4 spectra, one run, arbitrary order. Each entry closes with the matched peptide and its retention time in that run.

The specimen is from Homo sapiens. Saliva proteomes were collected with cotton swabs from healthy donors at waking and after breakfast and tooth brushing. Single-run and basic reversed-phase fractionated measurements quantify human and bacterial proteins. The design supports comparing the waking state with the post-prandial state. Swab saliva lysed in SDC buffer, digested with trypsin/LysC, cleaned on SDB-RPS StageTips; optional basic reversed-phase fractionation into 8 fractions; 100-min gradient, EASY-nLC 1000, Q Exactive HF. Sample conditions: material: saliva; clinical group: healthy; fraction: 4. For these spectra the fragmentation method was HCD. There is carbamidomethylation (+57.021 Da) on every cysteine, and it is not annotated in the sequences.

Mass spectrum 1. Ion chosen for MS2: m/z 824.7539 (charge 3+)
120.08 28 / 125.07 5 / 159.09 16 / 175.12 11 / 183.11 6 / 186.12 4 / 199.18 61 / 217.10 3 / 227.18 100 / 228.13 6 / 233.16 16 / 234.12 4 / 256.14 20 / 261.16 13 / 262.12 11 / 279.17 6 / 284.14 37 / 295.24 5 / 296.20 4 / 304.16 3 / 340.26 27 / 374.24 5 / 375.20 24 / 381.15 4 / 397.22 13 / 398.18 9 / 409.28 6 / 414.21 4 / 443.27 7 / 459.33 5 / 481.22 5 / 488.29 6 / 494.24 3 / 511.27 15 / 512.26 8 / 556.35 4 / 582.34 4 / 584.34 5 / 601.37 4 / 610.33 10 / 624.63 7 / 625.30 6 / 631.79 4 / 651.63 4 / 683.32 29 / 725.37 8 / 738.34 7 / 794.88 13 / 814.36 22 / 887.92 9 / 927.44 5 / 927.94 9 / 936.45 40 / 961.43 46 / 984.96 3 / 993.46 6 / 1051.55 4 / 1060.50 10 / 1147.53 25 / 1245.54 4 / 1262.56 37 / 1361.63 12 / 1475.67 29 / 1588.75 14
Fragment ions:
  120.08 imm F
  159.09 imm W
  175.12 y1
  199.18 a2
  227.18 b2
  228.13 internal LN
  233.16 internal LF-CO
  234.12 internal FN-CO
  256.14 internal PW-CO
  261.16 internal LF
  262.12 internal FN
  284.14 internal PW
  304.16 y2
  340.26 b3
  374.24 internal LLF
  375.20 y3
  397.22 internal PWL
  398.18 internal NPW
  414.21 internal WLN
  481.22 y8++
  488.29 internal LLFN
  511.27 internal NPWL
  512.26 y4
  584.34 b5-NH3
  601.37 b5
  610.33 internal PWLNV
  631.79 y11++
  683.32 y6
  725.37 internal PWLNVD
  738.34 y13++
  794.88 y14++
  814.36 y7
  887.92 y15++
  927.44 y16-H2O++
  927.94 y16-NH3++
  936.45 y16++
  961.43 y8
  984.96 y17-NH3++
  993.46 y17++
  1060.50 y9
  1147.53 y10
  1245.54 y11-NH3
  1262.56 y11
  1361.63 y12
  1475.67 y13
  1588.75 y14
Sequence: ILLFNPWLNVDSVFMGNHAER (0.99)
RT: 97.5 min

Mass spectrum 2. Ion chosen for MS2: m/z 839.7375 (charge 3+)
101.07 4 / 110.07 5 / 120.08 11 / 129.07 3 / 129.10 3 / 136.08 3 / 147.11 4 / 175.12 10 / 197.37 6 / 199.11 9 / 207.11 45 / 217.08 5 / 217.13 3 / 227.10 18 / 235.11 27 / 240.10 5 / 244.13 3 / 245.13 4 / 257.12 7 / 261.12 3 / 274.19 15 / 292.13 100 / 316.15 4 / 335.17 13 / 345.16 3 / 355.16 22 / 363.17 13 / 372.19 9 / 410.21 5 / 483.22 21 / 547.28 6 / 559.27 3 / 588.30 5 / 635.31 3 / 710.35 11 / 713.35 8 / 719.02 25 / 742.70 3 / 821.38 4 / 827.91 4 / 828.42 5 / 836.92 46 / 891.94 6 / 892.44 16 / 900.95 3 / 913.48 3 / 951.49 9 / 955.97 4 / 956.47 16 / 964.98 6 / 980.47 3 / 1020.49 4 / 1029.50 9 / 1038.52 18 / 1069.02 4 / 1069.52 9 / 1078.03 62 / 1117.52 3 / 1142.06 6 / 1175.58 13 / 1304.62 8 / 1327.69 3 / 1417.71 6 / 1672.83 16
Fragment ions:
  101.07 imm Q
  110.07 imm H
  120.08 imm F
  129.07 internal GA
  136.08 imm Y
  175.12 y1
  199.11 internal PE-CO
  207.11 a2
  227.10 internal PE
  235.11 b2
  257.12 internal QQ
  274.19 y2
  292.13 b3
  335.17 a4
  345.16 b4-H2O
  355.16 internal PEQ
  363.17 b4
  483.22 internal PEQQ
  547.28 y5
  588.30 y10++
  635.31 internal PSALEH
  710.35 y6
  742.70 y20+++
  821.38 y7-NH3
  827.91 y15-H2O++
  828.42 y15-H2O++ isotope
  836.92 y15++
  891.94 y16-H2O++
  892.44 y16-NH3++
  900.95 y16++
  951.49 y8
  955.97 y17-H2O++
  956.47 y17-NH3++
  964.98 y17++
  1038.52 y9
  1069.02 y19-H2O++
  1069.52 y19-NH3++
  1078.03 y19++
  1142.06 y21++
  1175.58 y10
  1304.62 y11
  1417.71 y12
  1672.83 y15
Sequence: SFGAPEQQPSALEHSIQYSGEVR (0.99)
RT: 68.1 min

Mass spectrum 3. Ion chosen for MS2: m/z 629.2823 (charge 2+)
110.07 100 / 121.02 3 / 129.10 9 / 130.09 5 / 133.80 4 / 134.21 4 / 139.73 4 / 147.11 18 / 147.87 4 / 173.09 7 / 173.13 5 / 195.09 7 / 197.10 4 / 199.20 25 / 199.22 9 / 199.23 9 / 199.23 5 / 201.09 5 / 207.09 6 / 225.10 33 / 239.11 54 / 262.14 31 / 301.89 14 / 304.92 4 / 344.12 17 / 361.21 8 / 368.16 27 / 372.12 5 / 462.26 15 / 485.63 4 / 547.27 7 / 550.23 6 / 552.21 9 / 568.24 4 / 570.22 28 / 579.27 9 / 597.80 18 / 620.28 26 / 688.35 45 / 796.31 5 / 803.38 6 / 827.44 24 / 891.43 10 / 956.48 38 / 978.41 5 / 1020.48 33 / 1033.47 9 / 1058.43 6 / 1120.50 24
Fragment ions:
  110.07 imm H
  129.10 y1-H2O
  130.09 y1-NH3
  147.11 y1
  197.10 a2
  207.09 b2-H2O
  225.10 b2
  262.14 y2
  361.21 y3
  462.26 y4
  552.21 b5-H2O
  570.22 b5
  620.28 precursor-H2O++
  688.35 y6
  796.31 b7
  803.38 y7
  978.41 b9-H2O
  1033.47 y9
  1120.50 y10
Sequence: HSTEDPETVDK (0.99)
RT: 18.8 min

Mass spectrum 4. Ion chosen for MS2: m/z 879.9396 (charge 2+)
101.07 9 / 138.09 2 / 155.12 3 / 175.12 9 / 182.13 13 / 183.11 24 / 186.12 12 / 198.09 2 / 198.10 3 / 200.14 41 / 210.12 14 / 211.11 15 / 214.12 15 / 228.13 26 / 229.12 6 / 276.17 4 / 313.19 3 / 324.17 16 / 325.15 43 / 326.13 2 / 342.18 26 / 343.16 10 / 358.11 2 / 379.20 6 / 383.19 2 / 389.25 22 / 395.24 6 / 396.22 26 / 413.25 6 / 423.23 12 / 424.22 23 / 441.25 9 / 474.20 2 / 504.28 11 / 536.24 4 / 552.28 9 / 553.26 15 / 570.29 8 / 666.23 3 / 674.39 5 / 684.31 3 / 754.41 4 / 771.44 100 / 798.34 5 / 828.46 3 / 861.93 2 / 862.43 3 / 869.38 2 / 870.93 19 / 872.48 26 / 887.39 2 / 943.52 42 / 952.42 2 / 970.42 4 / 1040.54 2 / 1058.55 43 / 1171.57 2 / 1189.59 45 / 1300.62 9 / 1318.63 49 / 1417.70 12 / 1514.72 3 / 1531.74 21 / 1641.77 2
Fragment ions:
  101.07 a1
  175.12 y1
  186.12 internal VN-CO
  200.14 a2
  210.12 b2-H2O
  211.11 b2-NH3
  214.12 internal VN
  228.13 b2
  229.12 internal VE
  276.17 y2
  313.19 internal VNV
  324.17 b3-H2O
  325.15 b3-NH3
  342.18 b3
  343.16 internal NVE
  383.19 internal PGID
  389.25 y3
  413.25 a4
  423.23 b4-H2O
  424.22 b4-NH3
  441.25 b4
  474.20 internal NVEM
  504.28 y4
  552.28 b5-H2O
  553.26 b5-NH3
  570.29 b5
  674.39 y6
  684.31 b6-NH3
  754.41 y7-NH3
  771.44 y7
  798.34 b7-H2O
  869.38 b8-H2O
  870.93 precursor-H2O++
  872.48 y8
  887.39 b8
  943.52 y9
  970.42 b9-H2O
  1040.54 y10-H2O
  1058.55 y10
  1171.57 y11-H2O
  1189.59 y11
  1300.62 y12-H2O
  1318.63 y12
  1417.70 y13
  1514.72 y14-NH3
  1531.74 y14
Sequence: QVNVEMDATPGIDLTR (0.99)
RT: 74.4 min